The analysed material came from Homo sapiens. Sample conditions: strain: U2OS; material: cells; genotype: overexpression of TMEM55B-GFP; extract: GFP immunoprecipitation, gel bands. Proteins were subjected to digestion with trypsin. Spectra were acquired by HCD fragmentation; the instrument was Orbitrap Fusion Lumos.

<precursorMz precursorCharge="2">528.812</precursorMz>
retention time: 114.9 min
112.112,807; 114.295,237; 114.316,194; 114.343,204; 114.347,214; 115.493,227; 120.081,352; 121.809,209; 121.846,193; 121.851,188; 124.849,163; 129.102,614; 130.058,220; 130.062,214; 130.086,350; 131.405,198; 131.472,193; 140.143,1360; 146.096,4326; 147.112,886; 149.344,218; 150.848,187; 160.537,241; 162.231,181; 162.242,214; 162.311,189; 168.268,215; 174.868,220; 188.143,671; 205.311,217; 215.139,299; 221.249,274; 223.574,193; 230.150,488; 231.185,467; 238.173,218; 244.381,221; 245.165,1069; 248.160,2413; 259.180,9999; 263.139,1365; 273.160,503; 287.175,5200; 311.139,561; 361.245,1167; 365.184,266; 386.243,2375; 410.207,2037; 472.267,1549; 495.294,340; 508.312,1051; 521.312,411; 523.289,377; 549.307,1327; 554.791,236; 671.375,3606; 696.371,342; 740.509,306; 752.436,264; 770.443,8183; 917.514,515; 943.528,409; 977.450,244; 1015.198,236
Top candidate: [+26.0157]-IFVYFITK
Posterior probability: 0.75
Close rivals: none close
Observed mass: 1055.609 Da
Peak assignments:
a1 112.112
imm(F) 120.081
y1-H2O 129.102
y1-NH3 130.086
y1 147.112
internal IT 215.139
y2-H2O 230.150
y2 248.160
a2 259.180
internal VY 263.139
b2 287.175
internal YF 311.139
y3 361.245
b3 386.243
internal FVY 410.207
y4 508.312
a4 521.312
internal VYFI 523.289
b4 549.307
y5 671.375
b5 696.371
y6-H2O 752.436
y6 770.443
y7 917.514